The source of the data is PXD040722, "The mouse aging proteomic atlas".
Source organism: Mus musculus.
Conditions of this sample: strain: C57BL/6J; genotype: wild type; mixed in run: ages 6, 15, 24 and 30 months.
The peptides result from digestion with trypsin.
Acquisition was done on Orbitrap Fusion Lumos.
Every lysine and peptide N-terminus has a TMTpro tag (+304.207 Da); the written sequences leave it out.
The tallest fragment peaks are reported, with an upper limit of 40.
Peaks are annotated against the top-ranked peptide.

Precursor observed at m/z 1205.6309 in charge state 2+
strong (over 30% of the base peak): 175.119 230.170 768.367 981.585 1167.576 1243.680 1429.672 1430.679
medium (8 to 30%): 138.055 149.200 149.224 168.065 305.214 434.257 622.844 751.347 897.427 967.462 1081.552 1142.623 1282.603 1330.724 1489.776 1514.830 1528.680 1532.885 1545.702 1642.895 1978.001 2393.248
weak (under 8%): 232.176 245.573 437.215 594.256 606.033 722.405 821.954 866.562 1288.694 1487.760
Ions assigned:
y1: 175.119
cleaved tag: 305.214
b1: 434.257
y3: 437.215
internal PSFFD: 594.256
b7^2+: 722.405
y6-17: 751.347
y6: 768.367
b9^2+: 821.954
b2: 866.562
y8: 967.462
b3: 981.585
y10: 1167.576
b5: 1243.680
y11: 1282.603
b6: 1330.724
y12: 1429.672
b8: 1514.830
b9: 1642.895
Top candidate: EKDFDSLAQPSFFDR
Confidence in the match: secure, 99%
Mods: only the fixed ones
Theoretical neutral mass: 2409.2462 Da
Precursor mass error: +0.4 ppm
Share of listed intensity explained: 61%
Bond coverage: 11 of 14
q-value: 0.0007
Species: Mus musculus
Neutral mass: 2409.247 Da
Order not shown by the fragments: P10-F12, F13-D14